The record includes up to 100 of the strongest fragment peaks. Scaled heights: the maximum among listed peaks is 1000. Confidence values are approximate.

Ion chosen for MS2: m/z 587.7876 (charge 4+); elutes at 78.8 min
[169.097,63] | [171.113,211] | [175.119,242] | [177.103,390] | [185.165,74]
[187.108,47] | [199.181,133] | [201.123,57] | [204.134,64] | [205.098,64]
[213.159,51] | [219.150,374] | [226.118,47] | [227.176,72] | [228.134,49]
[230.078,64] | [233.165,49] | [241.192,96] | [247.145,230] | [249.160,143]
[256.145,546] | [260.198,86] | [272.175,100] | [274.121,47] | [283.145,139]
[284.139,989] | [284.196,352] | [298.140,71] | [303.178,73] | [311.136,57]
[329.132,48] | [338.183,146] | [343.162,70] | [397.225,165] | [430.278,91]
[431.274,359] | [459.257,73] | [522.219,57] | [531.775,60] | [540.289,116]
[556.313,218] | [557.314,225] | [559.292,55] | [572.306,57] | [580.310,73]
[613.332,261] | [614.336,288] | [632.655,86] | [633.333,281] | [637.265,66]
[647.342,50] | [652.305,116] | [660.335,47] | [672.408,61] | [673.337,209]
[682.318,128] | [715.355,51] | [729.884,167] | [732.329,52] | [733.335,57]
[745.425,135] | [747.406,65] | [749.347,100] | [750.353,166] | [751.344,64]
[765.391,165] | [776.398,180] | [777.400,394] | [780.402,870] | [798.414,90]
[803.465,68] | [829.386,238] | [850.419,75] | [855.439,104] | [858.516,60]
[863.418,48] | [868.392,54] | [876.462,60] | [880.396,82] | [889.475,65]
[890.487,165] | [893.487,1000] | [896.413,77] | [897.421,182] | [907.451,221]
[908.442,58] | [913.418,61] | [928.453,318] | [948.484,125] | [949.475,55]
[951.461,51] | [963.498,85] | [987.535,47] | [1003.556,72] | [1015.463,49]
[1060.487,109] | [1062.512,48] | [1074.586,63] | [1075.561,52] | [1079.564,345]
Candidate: GFTM(+15.99)SVNHLADRTDDELAALR (prob. 90%)
Mods: oxidation on M4 | Chemical formula: C98H158N30O35S | Mass error: -0.6 ppm | Intensity explained: 12% | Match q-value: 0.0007 | Precursor neutral mass: 2347.121 Da
Ion assignments:
177.103 a2
175.119 y1
673.337 y12++
729.884 y13++
948.484 y17++
855.439 y15++
430.278 y4
798.414 y14++
632.655 y17+++
580.310 y10++
205.098 b2
672.408 y6
715.355 y19+++

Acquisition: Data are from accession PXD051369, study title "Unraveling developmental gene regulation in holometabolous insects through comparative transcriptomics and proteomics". Organism: Bombyx mori. Conditions of this sample: material: whole animal; time: pupa, day 3 post-pupation; stage: pupa. The digesting enzyme was trypsin. The instrument was Orbitrap Exploris 480, and the fragmentation method was HCD.